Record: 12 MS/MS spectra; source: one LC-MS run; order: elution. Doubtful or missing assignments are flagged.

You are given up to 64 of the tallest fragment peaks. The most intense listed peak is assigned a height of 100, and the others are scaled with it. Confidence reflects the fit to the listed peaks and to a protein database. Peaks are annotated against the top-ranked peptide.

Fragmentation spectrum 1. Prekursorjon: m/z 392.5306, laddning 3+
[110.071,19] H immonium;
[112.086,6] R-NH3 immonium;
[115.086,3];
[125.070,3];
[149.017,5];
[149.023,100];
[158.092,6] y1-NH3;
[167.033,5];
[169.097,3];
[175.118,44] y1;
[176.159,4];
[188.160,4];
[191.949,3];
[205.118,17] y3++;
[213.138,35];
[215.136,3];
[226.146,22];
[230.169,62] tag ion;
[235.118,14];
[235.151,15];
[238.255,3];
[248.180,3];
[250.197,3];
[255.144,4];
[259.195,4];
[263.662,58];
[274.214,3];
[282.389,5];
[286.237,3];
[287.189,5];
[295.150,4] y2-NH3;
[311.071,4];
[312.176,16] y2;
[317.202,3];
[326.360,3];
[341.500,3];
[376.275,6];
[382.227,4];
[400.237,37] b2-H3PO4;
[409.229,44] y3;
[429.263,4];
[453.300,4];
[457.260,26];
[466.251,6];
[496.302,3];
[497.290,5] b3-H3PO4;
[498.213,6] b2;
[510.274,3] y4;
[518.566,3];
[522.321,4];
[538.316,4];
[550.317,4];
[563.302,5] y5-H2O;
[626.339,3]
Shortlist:
1. [+229.1629]-TS[+79.9663]PATPHR	0.75
2. [+229.1629]-T[+79.9663]SPATPHR	0.25
Same sequence; the site is what is uncertain.
Protein: CFA20 domain-containing protein (CHLRE_06g309750v5, A0A2K3DRK1)

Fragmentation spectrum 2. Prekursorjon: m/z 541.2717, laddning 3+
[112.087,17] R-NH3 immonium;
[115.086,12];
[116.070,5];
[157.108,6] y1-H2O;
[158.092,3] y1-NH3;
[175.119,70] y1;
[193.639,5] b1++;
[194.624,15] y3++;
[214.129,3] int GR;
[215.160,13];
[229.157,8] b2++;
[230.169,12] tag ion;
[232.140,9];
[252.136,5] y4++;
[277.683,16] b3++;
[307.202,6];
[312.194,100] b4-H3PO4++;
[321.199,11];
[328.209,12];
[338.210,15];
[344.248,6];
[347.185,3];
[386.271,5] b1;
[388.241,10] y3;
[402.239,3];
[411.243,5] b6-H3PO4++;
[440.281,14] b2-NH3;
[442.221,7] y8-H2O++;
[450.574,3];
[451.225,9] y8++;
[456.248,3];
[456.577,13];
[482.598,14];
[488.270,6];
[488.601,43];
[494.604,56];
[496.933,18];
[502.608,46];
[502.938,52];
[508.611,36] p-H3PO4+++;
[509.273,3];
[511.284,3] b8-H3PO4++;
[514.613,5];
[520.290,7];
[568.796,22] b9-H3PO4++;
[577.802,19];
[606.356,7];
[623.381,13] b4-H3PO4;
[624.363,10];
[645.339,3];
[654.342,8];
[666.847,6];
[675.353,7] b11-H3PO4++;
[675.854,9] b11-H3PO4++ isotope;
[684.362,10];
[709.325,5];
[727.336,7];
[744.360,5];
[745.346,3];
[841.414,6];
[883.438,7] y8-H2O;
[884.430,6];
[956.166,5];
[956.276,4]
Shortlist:
1. [+229.1629]-RAPS[+79.9663]PTAEDGRR	0.85
2. [+229.1629]-RAPSPT[+79.9663]AEDGRR	0.10
Same sequence; the site is what is uncertain.
Mods: a TMT 6/10/11-plex tag on the N-terminus and phosphorylation on S4; Elemental formula: C60[13C]4H110N22[15N]O24P; Precursor mass error: -0.2 ppm; Protein: HECT-type E3 ubiquitin transferase (CHLRE_07g312900v5, A0A2K3DIG8)

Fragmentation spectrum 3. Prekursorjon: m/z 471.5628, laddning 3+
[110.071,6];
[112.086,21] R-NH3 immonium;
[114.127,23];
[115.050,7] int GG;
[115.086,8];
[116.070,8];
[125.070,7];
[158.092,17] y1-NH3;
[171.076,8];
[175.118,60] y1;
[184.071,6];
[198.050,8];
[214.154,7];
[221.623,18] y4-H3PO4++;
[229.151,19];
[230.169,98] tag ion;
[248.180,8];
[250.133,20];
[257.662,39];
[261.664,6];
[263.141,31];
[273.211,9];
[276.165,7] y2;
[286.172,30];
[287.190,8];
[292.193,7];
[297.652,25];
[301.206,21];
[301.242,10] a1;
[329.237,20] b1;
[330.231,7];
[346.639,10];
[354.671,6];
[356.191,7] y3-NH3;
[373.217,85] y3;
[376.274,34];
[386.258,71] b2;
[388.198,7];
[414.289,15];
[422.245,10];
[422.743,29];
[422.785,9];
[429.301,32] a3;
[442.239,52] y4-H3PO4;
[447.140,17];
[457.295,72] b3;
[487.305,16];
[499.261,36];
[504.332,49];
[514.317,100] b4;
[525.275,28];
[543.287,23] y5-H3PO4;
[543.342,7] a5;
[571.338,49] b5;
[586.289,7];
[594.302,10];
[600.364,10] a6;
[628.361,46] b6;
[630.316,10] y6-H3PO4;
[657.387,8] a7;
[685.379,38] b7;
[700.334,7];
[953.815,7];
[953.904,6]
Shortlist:
1. [+229.1629]-VGAGGGGSTS[+79.9663]PTR	0.98
Mods: a TMT 6/10/11-plex tag on the N-terminus and phosphorylation on S10; Elemental formula: C51[13C]4H95N17[15N]O23P; Precursor mass error: +0.4 ppm; Protein: Flagellar associated protein (CHLRE_12g536600v5, A0A2K3D574)

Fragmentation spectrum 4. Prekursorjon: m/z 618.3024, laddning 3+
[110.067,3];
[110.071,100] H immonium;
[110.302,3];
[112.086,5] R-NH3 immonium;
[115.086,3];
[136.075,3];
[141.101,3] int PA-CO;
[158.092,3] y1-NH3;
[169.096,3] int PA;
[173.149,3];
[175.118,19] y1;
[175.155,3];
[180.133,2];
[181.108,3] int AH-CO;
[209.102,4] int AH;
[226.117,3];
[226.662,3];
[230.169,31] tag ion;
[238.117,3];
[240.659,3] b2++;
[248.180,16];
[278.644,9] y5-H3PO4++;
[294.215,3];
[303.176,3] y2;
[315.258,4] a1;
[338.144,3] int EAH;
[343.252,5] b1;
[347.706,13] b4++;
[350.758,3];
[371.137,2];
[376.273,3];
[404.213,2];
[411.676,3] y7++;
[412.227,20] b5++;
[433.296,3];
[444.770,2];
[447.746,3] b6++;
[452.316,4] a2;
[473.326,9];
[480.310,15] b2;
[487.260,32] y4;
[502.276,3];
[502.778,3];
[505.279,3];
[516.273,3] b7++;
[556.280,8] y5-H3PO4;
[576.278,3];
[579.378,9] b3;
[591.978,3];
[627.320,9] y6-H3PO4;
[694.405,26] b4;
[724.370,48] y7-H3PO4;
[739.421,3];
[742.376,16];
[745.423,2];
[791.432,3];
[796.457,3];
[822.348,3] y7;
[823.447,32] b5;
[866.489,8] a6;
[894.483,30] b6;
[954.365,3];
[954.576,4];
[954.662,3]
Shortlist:
1. [+229.1629]-LHVDEAHPAS[+79.9663]PSQR	0.98
Mods: a TMT 6/10/11-plex tag on the N-terminus and phosphorylation on S10; Elemental formula: C73[13C]4H123N23[15N]O27P; Precursor mass error: +1.2 ppm; Protein: Flagellar associated protein (CHLRE_16g696050v5, A0A2K3CS70)

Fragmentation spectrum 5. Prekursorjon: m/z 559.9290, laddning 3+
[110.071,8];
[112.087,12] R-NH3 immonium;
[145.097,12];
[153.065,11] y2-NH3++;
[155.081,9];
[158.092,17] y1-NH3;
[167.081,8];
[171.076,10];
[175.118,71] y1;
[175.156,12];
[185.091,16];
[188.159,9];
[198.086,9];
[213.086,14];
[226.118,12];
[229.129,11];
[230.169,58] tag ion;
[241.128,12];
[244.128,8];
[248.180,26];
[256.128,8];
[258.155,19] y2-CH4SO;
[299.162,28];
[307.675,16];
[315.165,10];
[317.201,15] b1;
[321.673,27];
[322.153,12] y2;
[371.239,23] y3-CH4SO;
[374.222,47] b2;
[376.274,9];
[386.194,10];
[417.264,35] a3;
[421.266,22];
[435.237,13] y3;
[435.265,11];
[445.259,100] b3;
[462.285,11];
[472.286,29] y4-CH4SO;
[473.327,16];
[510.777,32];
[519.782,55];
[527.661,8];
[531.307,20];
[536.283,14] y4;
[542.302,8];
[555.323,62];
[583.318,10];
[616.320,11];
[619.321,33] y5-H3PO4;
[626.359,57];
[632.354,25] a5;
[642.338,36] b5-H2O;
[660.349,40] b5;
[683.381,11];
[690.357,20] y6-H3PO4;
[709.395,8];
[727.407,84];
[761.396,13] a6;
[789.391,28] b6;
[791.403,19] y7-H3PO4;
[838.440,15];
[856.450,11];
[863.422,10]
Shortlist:
1. [+229.1629]-SGANTETAT[+79.9663]TLM[+15.9949]R	0.95
Mods: a TMT 6/10/11-plex tag on the N-terminus, phosphorylation on T9 and oxidation on M12; Elemental formula: C61[13C]4H114N18[15N]O28PS; Precursor mass error: +0.5 ppm; Protein: Uncharacterized protein (CHLRE_11g468850v5, A0A2K3D882)

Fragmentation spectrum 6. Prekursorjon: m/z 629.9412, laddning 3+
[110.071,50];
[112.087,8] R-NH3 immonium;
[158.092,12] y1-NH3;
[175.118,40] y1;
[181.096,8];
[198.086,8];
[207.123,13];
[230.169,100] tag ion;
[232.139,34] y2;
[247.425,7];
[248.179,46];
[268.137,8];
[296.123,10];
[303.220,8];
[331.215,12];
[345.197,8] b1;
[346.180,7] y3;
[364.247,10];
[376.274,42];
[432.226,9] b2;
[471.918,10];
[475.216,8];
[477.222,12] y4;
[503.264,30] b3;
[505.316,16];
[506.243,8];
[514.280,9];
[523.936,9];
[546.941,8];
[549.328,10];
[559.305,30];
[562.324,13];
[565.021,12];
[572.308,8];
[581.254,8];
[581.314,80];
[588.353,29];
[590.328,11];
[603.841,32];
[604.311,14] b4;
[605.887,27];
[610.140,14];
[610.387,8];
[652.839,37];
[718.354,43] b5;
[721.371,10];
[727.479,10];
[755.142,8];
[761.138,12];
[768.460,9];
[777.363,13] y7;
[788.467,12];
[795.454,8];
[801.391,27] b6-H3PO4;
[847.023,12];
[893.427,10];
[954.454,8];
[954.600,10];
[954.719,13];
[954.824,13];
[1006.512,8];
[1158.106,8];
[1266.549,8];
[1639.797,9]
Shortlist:
1. [+229.1629]-DSATNT[+79.9663]PDNSVMNGR	0.98
Mods: a TMT 6/10/11-plex tag on the N-terminus and phosphorylation on T6; Elemental formula: C68[13C]4H120N22[15N]O32PS; Precursor mass error: -0.8 ppm; Protein: Protein kinase domain-containing protein (CHLRE_12g507750v5, A0A2K3D2U5)

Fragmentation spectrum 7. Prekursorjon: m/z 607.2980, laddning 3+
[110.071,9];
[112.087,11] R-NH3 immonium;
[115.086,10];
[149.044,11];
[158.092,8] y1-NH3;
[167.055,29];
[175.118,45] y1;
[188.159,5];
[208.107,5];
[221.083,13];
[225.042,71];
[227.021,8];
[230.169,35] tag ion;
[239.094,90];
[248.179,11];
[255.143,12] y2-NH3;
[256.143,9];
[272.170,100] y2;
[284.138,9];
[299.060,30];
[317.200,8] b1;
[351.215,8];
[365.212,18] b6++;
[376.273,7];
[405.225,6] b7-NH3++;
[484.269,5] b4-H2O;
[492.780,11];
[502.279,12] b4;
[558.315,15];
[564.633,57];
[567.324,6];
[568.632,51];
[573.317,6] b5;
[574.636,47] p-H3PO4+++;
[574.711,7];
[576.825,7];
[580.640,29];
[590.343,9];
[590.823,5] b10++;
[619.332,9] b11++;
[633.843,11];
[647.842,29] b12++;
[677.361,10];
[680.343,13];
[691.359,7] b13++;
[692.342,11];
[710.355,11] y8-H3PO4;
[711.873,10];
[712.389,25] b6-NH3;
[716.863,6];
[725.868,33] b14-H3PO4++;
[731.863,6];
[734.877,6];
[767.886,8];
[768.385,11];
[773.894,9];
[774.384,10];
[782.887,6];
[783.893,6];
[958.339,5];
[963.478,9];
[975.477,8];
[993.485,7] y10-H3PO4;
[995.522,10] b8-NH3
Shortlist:
1. [+229.1629]-SAGGARPWPAGGSS[+79.9663]PR	0.98
Mods: a TMT 6/10/11-plex tag on the N-terminus and phosphorylation on S14; Elemental formula: C72[13C]4H120N24[15N]O25P; Precursor mass error: -0.4 ppm; Protein: Uncharacterized protein (CHLRE_03g151150v5, A0A2K3DVQ4)

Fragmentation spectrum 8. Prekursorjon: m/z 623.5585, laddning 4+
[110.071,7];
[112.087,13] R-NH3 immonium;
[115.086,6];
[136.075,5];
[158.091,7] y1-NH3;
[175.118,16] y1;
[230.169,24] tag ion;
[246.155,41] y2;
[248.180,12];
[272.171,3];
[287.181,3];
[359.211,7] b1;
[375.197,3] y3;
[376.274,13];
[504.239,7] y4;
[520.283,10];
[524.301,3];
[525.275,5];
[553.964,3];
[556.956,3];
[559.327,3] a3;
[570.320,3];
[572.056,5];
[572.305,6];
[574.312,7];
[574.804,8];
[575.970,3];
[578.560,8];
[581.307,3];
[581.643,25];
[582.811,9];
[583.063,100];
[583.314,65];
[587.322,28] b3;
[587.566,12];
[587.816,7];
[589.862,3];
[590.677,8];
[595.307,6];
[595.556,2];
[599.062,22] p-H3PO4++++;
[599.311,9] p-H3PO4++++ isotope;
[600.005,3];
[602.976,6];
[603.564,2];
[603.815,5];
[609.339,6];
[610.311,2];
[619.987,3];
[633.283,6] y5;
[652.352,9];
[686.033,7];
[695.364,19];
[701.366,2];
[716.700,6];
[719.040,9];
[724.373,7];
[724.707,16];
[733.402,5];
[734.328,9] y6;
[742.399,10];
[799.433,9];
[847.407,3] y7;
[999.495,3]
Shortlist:
1. [+229.1629]-ELDM[+15.9949]TK[+229.1629]S[+79.9663]RELTEEEAR	0.60
2. [+229.1629]-ELDM[+15.9949]T[+79.9663]K[+229.1629]SRELTEEEAR	0.35
Same sequence; the site is what is uncertain.
Protein: Outer dynein arm protein 1 (ODA1, A8JF70)

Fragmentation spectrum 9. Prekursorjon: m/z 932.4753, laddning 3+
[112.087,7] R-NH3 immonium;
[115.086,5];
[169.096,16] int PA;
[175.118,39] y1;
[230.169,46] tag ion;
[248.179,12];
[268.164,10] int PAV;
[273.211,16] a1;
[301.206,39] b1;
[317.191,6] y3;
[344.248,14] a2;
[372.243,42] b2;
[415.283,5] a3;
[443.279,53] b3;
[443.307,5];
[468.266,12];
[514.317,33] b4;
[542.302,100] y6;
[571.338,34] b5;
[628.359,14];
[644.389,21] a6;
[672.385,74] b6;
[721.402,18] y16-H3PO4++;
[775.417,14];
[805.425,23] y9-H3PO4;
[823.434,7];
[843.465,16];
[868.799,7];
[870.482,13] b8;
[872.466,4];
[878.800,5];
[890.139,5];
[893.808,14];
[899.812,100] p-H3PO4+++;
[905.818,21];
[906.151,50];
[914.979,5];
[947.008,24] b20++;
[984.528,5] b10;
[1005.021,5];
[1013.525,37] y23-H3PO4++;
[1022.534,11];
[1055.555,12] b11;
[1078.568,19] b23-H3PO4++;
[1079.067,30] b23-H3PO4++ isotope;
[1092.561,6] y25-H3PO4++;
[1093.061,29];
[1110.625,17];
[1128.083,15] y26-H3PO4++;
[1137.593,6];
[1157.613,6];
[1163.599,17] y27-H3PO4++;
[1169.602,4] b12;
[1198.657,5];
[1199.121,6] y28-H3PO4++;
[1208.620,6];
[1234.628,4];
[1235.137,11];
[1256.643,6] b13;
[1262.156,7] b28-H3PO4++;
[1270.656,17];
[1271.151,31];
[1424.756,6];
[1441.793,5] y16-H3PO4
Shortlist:
1. [+229.1629]-AAAAGTPTGGANSPAVAAARPPS[+79.9663]PGAAAR	0.99
Mods: a TMT 6/10/11-plex tag on the N-terminus and phosphorylation on S23; Elemental formula: C112[13C]4H193N37[15N]O40P; Precursor mass error: -1.3 ppm; Protein: Flagellar associated protein (CHLRE_10g454700v5, A0A2K3DBF1)

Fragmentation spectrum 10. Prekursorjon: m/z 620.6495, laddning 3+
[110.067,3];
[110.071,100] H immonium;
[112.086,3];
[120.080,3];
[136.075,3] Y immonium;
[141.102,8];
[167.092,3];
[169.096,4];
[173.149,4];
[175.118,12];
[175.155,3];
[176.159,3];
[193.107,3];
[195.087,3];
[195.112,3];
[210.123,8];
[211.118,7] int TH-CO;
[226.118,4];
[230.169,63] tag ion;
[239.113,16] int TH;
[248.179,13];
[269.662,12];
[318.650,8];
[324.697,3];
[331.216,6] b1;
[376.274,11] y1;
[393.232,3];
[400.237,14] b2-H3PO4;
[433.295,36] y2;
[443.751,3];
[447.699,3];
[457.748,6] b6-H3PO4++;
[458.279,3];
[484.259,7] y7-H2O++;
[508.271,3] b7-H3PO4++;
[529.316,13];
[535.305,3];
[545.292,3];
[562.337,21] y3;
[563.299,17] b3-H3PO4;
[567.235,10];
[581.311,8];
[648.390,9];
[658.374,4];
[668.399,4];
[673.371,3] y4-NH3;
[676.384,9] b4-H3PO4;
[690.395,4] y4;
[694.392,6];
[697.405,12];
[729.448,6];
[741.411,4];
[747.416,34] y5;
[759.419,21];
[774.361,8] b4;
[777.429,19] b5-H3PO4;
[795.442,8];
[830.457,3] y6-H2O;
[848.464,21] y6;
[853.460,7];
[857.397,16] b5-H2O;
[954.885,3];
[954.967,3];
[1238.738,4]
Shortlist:
1. [+229.1629]-TS[+79.9663]YITHTGQEGK[+229.1629]	0.95
Mods: a TMT 6/10/11-plex tag on the N-terminus, phosphorylation on S2 and a TMT 6/10/11-plex tag on K12; Elemental formula: C72[13C]8H129N18[15N]2O28P; Precursor mass error: +1.9 ppm; Protein: Uncharacterized protein (CHLRE_10g424250v5, A8ICC1)

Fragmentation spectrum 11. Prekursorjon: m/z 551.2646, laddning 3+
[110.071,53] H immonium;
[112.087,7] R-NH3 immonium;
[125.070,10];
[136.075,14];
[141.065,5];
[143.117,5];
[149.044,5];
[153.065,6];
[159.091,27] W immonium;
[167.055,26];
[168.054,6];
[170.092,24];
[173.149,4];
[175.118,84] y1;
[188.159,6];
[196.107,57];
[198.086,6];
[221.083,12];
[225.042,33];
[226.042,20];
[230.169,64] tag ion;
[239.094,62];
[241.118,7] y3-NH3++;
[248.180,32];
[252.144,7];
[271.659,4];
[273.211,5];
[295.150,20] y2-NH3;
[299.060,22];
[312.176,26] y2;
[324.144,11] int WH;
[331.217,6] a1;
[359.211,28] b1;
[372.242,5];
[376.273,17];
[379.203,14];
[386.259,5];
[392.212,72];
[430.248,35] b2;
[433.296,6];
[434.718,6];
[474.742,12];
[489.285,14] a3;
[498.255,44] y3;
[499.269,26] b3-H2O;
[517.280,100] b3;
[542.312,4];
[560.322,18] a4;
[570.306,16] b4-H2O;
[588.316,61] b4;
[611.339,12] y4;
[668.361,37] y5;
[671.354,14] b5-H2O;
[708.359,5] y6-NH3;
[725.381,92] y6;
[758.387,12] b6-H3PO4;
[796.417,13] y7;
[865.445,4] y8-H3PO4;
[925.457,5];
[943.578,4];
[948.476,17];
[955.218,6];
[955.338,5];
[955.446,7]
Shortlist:
1. [+229.1629]-EASATS[+79.9663]AGGLWHR	0.90
2. [+229.1629]-EASAT[+79.9663]SAGGLWHR	0.10
Same sequence; the site is what is uncertain.
Mods: a TMT 6/10/11-plex tag on the N-terminus and phosphorylation on S6; Elemental formula: C65[13C]4H108N20[15N]O24P; Precursor mass error: +0.1 ppm; Protein: PAS domain-containing protein (CHLRE_10g427850v5, A0A2K3D9L6)

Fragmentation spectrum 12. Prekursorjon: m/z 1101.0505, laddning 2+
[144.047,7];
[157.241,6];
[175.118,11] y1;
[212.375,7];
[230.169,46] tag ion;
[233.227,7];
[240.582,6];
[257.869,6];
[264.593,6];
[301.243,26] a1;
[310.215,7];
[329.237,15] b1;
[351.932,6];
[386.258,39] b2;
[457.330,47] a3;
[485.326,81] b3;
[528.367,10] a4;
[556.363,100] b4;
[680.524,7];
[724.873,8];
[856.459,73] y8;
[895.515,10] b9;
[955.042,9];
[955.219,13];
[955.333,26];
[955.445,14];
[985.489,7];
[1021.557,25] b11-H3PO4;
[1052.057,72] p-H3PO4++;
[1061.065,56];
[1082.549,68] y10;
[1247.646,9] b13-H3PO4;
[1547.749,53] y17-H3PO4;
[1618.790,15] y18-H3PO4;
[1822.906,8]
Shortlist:
1. [+229.1629]-VGVAPGGGAGS[+79.9663]PEPGGTQQLR	0.90
Mods: a TMT 6/10/11-plex tag on the N-terminus and phosphorylation on S11; Elemental formula: C87[13C]4H151N27[15N]O33P; Precursor mass error: +1.1 ppm; Protein: Uncharacterized protein (CHLRE_17g731001v5, A0A2K3CR03)

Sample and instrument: Sample: Chlamydomonas reinhardtii. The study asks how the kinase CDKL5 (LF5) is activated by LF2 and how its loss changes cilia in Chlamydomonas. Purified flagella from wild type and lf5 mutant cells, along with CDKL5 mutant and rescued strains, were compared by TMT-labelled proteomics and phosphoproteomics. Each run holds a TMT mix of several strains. Flagella proteins separated by SDS-PAGE, in-gel trypsin digestion, TMT 6-plex labelling, high-pH reversed-phase fractionation (8 fractions) or Fe-NTA phosphopeptide enrichment; nanoLC C18 on Q Exactive Plus or Orbitrap Fusion. The sample: method: TMT 6-plex, Q Exactive Plus. The proteins were cleaved with trypsin. Fragmentation method: HCD.